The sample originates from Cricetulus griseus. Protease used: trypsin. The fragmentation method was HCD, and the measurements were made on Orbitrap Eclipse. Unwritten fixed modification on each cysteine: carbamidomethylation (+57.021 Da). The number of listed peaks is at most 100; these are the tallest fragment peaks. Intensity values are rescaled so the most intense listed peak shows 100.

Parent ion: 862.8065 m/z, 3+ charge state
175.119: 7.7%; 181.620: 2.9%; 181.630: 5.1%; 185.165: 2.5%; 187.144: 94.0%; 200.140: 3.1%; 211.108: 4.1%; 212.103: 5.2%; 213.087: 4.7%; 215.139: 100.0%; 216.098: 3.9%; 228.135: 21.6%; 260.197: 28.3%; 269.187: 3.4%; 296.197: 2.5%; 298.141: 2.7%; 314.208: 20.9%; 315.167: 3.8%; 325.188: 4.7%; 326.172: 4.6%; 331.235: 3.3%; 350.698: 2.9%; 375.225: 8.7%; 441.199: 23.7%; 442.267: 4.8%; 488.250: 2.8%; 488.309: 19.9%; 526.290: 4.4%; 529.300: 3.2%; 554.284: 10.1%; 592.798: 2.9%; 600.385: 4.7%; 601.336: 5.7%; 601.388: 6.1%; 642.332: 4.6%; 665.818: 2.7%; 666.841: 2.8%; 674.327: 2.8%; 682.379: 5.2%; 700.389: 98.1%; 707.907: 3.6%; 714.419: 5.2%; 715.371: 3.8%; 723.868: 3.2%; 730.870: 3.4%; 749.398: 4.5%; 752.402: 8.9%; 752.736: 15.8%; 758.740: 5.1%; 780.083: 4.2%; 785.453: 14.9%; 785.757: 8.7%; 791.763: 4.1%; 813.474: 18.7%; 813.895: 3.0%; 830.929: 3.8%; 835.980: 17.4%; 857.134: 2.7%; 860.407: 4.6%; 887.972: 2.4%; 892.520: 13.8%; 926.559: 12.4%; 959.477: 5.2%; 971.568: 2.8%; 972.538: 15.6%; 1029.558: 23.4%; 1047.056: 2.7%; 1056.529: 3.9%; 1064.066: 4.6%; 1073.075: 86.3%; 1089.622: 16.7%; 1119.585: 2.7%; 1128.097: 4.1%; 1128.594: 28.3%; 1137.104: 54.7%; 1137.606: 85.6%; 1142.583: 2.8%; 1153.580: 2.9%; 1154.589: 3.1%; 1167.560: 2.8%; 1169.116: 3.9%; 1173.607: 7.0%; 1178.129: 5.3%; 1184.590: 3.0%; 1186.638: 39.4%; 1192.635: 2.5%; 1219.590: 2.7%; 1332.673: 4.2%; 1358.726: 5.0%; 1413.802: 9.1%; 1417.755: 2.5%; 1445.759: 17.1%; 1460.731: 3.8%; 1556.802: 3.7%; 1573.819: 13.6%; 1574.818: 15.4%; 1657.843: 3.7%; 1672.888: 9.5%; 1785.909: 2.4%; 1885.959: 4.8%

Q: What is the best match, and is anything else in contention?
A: TLVQSNCLTRPNIYLIPDIDLK
ID confidence: confident

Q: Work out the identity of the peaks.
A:
m/z 260.197: y2
m/z 375.225: y3
m/z 488.309: y4
m/z 700.389: y6
m/z 350.698: y6++
m/z 813.474: y7
m/z 926.559: y8
m/z 1089.622: y9
m/z 1413.802: y12
m/z 785.453: y13++
m/z 835.980: y14++
m/z 892.520: y15++
m/z 972.538: y16++
m/z 1029.558: y17++
m/z 1073.075: y18++
m/z 1137.104: y19++
m/z 1186.638: y20++
m/z 215.139: b2
m/z 314.208: b3
m/z 442.267: b4
m/z 529.300: b5
m/z 1173.607: b10
m/z 749.398: b13++
m/z 830.929: b14++
m/z 682.379: y6-H2O
m/z 1064.066: y18-H2O++
m/z 1128.097: y19-H2O++
m/z 1128.594: y19-NH3++
m/z 1178.129: y20-NH3++
m/z 296.197: b3-H2O
m/z 187.144: a2
m/z 857.134: precursor-NH3+++
m/z 200.140: int(VQ-CO)
m/z 212.103: int(PN)
m/z 213.087: int(PD)
m/z 216.098: int(QS)
m/z 228.135: int(VQ)
m/z 315.167: int(VQS)
m/z 325.188: int(PNI)
m/z 326.172: int(IPD)
m/z 441.199: int(PDID)
m/z 488.250: int(PNIY)
m/z 554.284: int(PDIDL)
m/z 601.336: int(PNIYL)
m/z 714.419: int(PNIYLI)
m/z 1137.606: y19++ 13C

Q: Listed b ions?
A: b2, b3, b4, b5, b10, b13 and b14.

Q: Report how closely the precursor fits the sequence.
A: Taking 862.8035 as the calculated m/z, the error equals +3.5 ppm.

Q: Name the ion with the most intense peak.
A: The peak at m/z 215.139 is the ion b2, which here means the first 2 residues (TL), charge 1+.

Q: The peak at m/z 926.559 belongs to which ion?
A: m/z 926.559 represents y8, namely the last 8 residues (LIPDIDLK), charge 1+.